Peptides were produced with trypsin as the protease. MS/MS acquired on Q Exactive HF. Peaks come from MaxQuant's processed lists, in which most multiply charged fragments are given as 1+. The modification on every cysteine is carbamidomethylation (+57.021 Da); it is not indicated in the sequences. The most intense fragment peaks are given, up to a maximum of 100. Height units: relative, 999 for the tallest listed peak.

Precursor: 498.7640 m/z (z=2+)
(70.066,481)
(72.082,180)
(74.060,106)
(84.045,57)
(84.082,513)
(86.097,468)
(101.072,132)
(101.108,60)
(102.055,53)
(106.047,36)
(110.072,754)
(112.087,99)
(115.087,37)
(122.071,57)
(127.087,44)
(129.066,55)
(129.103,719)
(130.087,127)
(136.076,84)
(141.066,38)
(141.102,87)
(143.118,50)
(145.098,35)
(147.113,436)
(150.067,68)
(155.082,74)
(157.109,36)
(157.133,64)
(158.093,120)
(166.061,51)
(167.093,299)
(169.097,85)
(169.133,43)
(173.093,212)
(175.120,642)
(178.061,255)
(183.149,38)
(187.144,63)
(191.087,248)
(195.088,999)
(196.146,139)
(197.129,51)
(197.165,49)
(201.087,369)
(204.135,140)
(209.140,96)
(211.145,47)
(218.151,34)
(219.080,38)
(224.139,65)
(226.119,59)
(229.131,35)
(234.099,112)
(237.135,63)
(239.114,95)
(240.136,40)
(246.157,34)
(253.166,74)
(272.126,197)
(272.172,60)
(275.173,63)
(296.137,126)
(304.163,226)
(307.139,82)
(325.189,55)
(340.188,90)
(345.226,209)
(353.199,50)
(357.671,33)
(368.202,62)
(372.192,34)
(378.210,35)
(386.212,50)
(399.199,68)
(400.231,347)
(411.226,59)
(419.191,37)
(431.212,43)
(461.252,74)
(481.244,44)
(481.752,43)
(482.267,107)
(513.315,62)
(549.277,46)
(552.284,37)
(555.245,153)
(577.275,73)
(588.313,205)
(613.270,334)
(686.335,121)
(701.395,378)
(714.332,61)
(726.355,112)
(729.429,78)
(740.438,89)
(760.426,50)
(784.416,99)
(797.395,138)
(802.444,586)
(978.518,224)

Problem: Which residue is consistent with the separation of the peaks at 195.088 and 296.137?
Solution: Spacing 101.049 -> threonine (T), residue mass 101.048.

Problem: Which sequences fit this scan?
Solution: GHTLQDVAR
Est. probability: 99%

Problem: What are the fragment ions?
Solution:
  72.082 imm(V)
  74.060 imm(T)
  84.045 imm(Q-17)
  86.097 imm(L/I)
  101.072 imm(Q)
  110.072 imm(H)
  112.087 imm(R-17)
  157.109 y1-18
  158.093 y1-17
  167.093 a2
  175.120 y1
  195.088 b2
  229.131 y2-17
  246.157 y2
  296.137 b3
  345.226 y3
  461.252 y8-18^2
  588.313 y5
  701.395 y6
  802.444 y7

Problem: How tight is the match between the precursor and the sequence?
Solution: Using the theoretical m/z of 498.7647, one obtains an error of -1.4 ppm.

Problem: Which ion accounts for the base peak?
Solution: m/z 195.088 is due to b2, that is, the first 2 residues (GH), charge 1+.

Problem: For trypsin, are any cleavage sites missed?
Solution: No missed cleavages.

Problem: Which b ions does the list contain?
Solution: b2 and b3.